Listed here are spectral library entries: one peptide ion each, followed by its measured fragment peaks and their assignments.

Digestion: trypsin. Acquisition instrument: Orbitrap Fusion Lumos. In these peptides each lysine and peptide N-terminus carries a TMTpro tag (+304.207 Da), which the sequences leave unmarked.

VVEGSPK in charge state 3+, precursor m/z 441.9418
225.792,2
226.812,10
226.828,19
229.118,3 [internal-VE]
233.180,5
256.092,3
274.189,4
274.690,93 [y2++]
305.214,19 [whole tag]
316.701,6
376.258,3
376.288,18 [a1]
387.237,4
388.237,4
388.289,7
392.248,2
404.282,93 [b1]
414.279,3
450.317,5
451.320,100 [y1]
475.358,4 [a2]
503.351,77 [b2]
505.295,6
521.292,2
534.321,4
538.348,2
547.369,3
548.372,89 [y2]
604.404,2 [a3]
614.384,4 [b3-H2O]
632.393,30 [b3]
659.384,2
674.417,3 [y4-H2O]
689.414,48 [b4]
692.424,3 [y4]
723.483,3
745.386,2
748.450,14 [a5]
758.435,5 [b5-H2O]
776.447,12 [b5]
Confidence: 0.99

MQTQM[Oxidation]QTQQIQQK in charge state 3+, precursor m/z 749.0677
212.103,12 [internal-QT-H2O]
226.812,12
226.828,30
230.114,16 [internal-QT]
240.098,10
257.124,11 [internal-QQ]
276.100,15 [internal-QM[Oxidation]]
324.179,14
345.216,25
358.172,14 [internal-QTQ]
388.207,19
436.255,33 [b1]
438.731,10
447.245,13
451.320,100 [y1]
461.724,14
470.731,42
553.286,14
562.354,22 [y2-NH3]
564.313,53 [b2]
576.278,25
579.378,80 [y2]
584.789,11
585.285,30
665.360,38 [b3]
689.425,19 [y3-H2O]
690.411,44 [y3-NH3]
707.436,71 [y3]
713.343,14
765.424,11 [a4]
793.419,84 [b4]
820.519,42 [y4]
876.456,15 [b5-CH4SO]
931.553,12 [y5-NH3]
940.456,43 [b5]
948.582,14 [y5]
1004.516,13 [b6-CH4SO]
1068.513,25 [b6]
1169.559,18 [b7]
1297.619,10 [b8]
Confidence: 0.99

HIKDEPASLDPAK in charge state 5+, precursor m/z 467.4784
226.822,89
254.166,33
274.187,18
288.202,20
295.684,12
302.175,19
304.690,87
305.214,24 [whole tag]
309.682,23
310.208,17 [y3++]
318.688,23
368.233,64 [b4+++]
388.286,41
406.261,21
411.247,43 [b5+++]
442.273,36 [b1]
443.599,39 [b6+++]
451.319,77 [y1]
474.266,34
522.357,19 [y2]
534.322,16
551.845,15 [b4++]
566.201,10
572.267,10
572.324,11 [b10+++]
589.293,100
595.841,11
603.341,12
616.367,48 [b5++]
618.356,17
621.352,30
635.329,14
636.365,23
647.393,17
702.376,52
734.438,19 [y4]
774.447,18
779.466,13
817.473,43
835.483,15
Confidence: 0.99